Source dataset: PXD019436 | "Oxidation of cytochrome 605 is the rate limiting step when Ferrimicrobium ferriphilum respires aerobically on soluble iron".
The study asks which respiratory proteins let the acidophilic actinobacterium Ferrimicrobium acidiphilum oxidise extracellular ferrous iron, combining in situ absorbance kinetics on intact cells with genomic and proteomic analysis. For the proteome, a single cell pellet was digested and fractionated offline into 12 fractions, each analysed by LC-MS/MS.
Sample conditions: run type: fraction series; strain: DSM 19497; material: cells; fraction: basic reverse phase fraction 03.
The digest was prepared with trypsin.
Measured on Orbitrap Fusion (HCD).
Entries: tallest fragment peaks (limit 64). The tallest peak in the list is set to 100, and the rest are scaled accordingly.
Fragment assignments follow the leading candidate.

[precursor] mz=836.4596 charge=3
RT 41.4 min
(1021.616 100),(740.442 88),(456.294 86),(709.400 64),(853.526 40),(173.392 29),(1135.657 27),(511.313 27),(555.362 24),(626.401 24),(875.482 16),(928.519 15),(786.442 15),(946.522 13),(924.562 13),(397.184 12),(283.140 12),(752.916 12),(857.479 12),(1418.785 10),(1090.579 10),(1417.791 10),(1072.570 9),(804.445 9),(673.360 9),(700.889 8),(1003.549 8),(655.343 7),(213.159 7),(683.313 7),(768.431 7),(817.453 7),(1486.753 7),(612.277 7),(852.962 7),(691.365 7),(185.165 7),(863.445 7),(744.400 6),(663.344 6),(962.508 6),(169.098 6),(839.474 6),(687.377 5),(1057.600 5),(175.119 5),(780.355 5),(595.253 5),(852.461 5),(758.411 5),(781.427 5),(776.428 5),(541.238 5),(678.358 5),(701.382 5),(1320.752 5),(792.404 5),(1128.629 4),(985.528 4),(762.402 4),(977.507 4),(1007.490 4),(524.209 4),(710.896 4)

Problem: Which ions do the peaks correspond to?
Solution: y(1) (175.12), y(4) (456.29), y(5) (555.36), y(6) (626.40), y(7) (740.44), y(8) (853.53), y(9) (924.56), y(10) (1021.62), y(10)^2+ (511.31), y(11) (1135.66), y(13) (1320.75), y(14) (1417.79), y(14)^2+ (709.40), y(15)^2+ (752.92), y(16)^2+ (781.43), y(18)^2+ (852.46), b(2) (213.16), b(6) (691.37), b(7) (804.45), b(8) (875.48), b(9) (946.52), b(10) (1003.55), b(11) (1090.58), b(15) (1486.75), y(14)-NH3^2+ (700.89), y(15)-NH3^2+ (744.40), b(6)-H2O (673.36), b(7)-H2O (786.44), b(8)-H2O (857.48), b(9)-H2O (928.52), b(10)-H2O (985.53), b(11)-H2O (1072.57), a(2) (185.17), internal-PA (169.10), internal-PGQ (283.14), internal-PGQN (397.18), y(18)^2+ iso1 (852.96), y(14) iso1 (1418.79)

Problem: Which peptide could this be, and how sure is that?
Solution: VLFETTLAAGSPGQNPAINAVPAIR
Certainty: 99%

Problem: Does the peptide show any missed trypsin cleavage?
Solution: The peptide contains none.

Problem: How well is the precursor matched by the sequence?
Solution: Theory gives m/z 836.4587; the error is then +1.0 ppm.

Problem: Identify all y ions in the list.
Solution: y1, y4, y5, y6, y7, y8, y9, y10, y11, y13, y14, y15, y16 and y18.